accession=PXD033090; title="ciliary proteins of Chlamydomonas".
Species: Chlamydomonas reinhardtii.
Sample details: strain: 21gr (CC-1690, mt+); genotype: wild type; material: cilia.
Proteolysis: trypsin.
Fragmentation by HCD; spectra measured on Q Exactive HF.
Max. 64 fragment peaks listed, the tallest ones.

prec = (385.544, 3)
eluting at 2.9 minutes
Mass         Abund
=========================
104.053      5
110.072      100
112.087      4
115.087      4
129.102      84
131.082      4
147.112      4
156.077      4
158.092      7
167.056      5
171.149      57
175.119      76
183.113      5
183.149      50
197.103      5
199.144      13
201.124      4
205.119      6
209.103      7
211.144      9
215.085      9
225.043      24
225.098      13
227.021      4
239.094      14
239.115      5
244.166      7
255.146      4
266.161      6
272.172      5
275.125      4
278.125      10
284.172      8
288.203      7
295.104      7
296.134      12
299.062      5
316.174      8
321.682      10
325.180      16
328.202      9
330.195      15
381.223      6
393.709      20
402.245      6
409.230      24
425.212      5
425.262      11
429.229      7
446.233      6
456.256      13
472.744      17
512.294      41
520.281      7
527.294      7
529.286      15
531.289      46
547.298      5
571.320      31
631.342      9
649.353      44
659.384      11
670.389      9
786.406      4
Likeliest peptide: PLSAHHSHIR (99%)
Calculated mass: 1153.6105 Da
Explained intensity: 52%
Protein: Uncharacterized protein (CHLRE_09g389150v5, A0A2K3DDM6)
Residues: 26-35
Species: Chlamydomonas reinhardtii
Neutral mass: 1153.610 Da
Order not fixed by the main ion series: none
Fragment annotation: imm H 110.072, imm R-17 112.087, y1-17 158.092, y1 175.119, internal-LS-18 183.113, a2 183.149, internal-HS-28 197.103, internal-LS 201.124, internal-AH 209.103, b2 211.144, internal-HS 225.098, internal-HH 275.125, internal-SAH-18 278.125, y2 288.203, internal-SAH 296.134, y5-18^2 316.174, y5^2 325.180, y6^2 393.709, b8-18^2 425.212, y3 425.262, y7^2 429.229, y8^2 472.744, y4 512.294, y9-18^2 520.281, y9^2 529.286, y5-18 631.342, y5 649.353, y6 786.406